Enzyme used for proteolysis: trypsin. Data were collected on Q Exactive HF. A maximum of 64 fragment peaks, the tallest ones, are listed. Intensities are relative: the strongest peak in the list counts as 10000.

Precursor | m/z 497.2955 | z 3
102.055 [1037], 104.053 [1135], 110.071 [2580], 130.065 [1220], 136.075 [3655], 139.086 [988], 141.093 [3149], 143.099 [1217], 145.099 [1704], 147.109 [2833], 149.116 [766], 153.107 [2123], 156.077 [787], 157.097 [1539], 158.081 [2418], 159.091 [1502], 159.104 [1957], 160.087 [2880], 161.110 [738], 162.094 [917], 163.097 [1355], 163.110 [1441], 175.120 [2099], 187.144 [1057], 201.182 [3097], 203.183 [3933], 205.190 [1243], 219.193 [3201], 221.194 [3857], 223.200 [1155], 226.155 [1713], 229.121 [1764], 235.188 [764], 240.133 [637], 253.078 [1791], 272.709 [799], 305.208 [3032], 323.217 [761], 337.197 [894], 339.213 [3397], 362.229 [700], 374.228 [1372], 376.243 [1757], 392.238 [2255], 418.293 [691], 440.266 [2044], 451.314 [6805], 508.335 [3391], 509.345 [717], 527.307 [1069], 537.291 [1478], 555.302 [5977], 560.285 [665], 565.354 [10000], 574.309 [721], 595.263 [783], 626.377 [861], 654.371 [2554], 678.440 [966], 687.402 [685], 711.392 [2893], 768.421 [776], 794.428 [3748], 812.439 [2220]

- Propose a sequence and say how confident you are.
  [iTRAQ8plex]-SYVGTIGGK[iTRAQ8plex]
Probability correct: 99%
Could also be: -

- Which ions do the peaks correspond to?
  565.35: y3 | 451.31: y1 | 555.30: b2 | 794.43: b5-H2O | 136.08: imm. Y | 508.34: y2 | 305.21: intact tag | 711.39: b4 | 654.37: b3 | 392.24: b1 | 812.44: b5 | 537.29: b2-H2O | 527.31: a2 | 678.44: y4 | 626.38: a3

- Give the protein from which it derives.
  Metalloendopeptidase (C7M84_020533, A0A3R7P5D9), residues 122 to 130; number of other genes with the same peptide: 1.

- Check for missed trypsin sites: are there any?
  No missed cleavages.

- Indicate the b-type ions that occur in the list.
  b1, b2, b3, b4 and b5.

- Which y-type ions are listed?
  y1, y2, y3 and y4.